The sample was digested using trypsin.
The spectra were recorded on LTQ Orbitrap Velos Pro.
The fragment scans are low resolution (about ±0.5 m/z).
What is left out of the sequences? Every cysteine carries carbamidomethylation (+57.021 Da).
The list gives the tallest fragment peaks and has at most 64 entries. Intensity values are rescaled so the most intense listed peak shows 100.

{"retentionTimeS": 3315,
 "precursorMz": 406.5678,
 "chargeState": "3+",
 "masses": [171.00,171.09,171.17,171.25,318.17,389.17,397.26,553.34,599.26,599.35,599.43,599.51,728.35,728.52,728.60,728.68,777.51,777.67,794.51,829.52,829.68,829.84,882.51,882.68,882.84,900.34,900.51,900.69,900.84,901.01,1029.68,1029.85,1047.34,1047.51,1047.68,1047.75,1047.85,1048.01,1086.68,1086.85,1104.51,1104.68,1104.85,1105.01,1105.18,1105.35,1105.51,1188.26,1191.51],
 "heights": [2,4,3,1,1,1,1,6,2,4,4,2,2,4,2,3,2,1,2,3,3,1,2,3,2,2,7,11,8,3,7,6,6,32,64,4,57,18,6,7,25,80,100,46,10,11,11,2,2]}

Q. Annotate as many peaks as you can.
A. 1104.85 y10, 1047.68 y9, 900.69 y8, 1029.68 y9-H2O, 1086.68 y10-H2O, 728.52 y6, 171.09 b2, 882.68 y8-H2O, 829.68 y7

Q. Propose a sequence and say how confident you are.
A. IGFATPDQLKK
Conf.: fairly confident
Other possibilities: -

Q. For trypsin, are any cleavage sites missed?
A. It contains 1, located after K10.

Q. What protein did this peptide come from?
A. Thioredoxin (trxA, A0AAE2EII2, Mycoplasma mycoides), residues 89 to 99.

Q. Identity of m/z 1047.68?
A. m/z 1047.68, ion y9, the last 9 residues (FATPDQLKK), charge 1+.